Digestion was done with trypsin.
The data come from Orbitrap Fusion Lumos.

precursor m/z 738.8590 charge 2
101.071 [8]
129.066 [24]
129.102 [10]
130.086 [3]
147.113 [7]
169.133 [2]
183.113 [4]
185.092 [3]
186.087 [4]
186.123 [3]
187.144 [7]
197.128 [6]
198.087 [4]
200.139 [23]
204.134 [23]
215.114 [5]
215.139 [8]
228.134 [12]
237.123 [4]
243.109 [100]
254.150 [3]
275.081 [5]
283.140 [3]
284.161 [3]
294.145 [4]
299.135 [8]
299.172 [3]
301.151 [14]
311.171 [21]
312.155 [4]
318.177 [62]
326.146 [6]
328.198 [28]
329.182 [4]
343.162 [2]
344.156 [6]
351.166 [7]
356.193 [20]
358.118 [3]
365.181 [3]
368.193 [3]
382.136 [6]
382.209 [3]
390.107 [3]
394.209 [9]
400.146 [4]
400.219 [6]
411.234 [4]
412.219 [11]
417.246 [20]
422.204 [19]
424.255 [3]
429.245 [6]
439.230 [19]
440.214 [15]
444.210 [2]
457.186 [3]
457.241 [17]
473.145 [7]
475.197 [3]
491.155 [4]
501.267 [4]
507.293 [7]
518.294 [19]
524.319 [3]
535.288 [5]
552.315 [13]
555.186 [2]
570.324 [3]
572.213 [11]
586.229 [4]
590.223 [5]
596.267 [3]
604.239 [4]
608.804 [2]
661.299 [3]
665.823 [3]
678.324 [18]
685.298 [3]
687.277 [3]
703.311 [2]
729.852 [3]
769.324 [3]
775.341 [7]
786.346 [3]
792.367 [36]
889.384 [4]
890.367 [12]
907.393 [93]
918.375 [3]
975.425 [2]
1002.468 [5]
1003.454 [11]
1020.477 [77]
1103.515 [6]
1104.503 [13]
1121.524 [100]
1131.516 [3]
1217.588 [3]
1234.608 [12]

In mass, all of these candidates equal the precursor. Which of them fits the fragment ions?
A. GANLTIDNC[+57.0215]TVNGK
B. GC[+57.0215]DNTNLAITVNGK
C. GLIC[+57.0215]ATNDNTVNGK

(A)
Matched fragment ions of the b and y series: 16 for A, 5 for B and 5 for C.

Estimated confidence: 99%
Peaks accounted for: {"b3": 243.109, "y10": 1121.524, "y8": 907.393, "y9": 1020.477, "y3": 318.177, "y7": 792.367, "a4": 328.198, "b2": 129.066, "int(NL-28)": 200.139, "y2": 204.134, "int(NLT-18)": 311.171, "b4": 356.193, "y4": 417.246, "y5": 518.294, "b5-18": 439.230, "y6": 678.324, "b5": 457.241, "b5-17": 440.214, "y3-17": 301.151, "y10-17": 1104.503, "b6-18": 552.315, "y11": 1234.608, "int(NL)": 228.134, "y8-17": 890.367, "y9-17": 1003.454, "y1-18": 129.102, "int(LT)": 215.139, "a2": 101.071, "int(LT-28)": 187.144, "y1": 147.113, "y7-17": 775.341, "int(LT-18)": 197.128, "y4-17": 400.219, "y10-18": 1103.515, "a5": 429.245, "int(NC[+57.0215])": 275.081, "y9-18": 1002.468, "a3": 215.114, "int(NLT)": 329.182, "int(AN)": 186.087, "y5-17": 501.267, "int(DNC[+57.0215]T)": 491.155, "y8-18": 889.384, "int(DNC[+57.0215])": 390.107, "y6-17": 661.299, "prec-18^2": 729.852, "b6": 570.324, "int(ANL)": 299.172, "int(NC[+57.0215]TV)": 475.197, "y2-18": 186.123, "y11-17": 1217.588, "y1-17": 130.086, "y12-18^2": 665.823, "int(TIDN)": 444.210, "y11-18^2": 608.804, "int(IDN)": 343.162}